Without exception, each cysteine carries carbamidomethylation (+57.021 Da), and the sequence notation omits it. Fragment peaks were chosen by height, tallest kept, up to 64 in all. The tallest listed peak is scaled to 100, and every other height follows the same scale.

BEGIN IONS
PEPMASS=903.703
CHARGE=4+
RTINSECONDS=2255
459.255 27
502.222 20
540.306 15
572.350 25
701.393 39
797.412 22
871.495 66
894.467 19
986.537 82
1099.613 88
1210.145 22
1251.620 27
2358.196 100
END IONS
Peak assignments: 572.350: y5; 701.393: y6 +E; 871.495: y8 +GL; 986.537: y9 +D; 1099.613: y10 +L; 502.222: b5; 894.467: b9-H2O; 540.306: internal PLTVE
Top hit: QSQSAPLTVEEQIMTIYTGTNGYLDGLEIGQVR
Confidence: toss-up
Observed mass: 3610.783 Da

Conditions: Source species: Arabidopsis thaliana. The sample: material: rosette leaf, StrepTactin affinity eluate. Digest: trypsin. Analysis was carried out on Q Exactive.